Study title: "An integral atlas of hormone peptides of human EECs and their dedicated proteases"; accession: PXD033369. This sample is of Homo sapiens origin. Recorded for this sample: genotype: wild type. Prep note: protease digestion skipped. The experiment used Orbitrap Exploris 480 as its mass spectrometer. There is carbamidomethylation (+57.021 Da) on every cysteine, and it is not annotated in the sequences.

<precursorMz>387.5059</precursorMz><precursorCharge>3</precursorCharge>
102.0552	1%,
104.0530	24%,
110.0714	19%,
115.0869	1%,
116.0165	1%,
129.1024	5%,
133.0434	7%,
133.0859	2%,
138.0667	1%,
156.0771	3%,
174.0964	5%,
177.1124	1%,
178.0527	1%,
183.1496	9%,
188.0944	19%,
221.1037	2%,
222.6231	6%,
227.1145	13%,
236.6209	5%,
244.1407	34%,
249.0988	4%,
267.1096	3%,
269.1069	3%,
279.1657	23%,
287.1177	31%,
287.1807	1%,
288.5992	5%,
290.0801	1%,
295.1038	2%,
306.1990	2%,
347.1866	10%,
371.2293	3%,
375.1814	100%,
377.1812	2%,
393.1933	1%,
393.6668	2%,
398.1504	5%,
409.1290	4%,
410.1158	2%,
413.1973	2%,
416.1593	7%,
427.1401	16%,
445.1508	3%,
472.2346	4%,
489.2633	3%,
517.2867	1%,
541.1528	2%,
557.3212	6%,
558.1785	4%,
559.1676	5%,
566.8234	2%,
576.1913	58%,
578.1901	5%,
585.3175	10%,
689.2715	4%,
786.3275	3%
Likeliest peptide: SRMPICEHM
How sure: 0.99
Mods: only the fixed ones
Monoisotopic mass: 1159.4937 Da
Intensity explained: 81%
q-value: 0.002
Species: Homo sapiens
Order not fixed by the main ion series: S1-R2, H8-M9
Peaks accounted for: 287.12 -> y2, 416.16 -> y3, 576.19 -> y4, 288.60 -> y4 2+, 689.27 -> y5, 786.33 -> y6, 393.67 -> y6 2+, 244.14 -> b2, 375.18 -> b3, 188.09 -> b3 2+, 472.23 -> b4, 236.62 -> b4 2+, 585.32 -> b5, 269.11 -> y2-H2O, 398.15 -> y3-H2O, 558.18 -> y4-H2O, 227.11 -> b2-NH3, 347.19 -> a3, 557.32 -> a5, 249.10 -> int(EH-H2O), 267.11 -> int(EH), 290.08 -> int(CE), 409.13 -> int(CEH-H2O), 427.14 -> int(CEH), 102.06 -> imm. E, 104.05 -> imm. M, 110.07 -> imm. H, 133.04 -> imm. C(cam)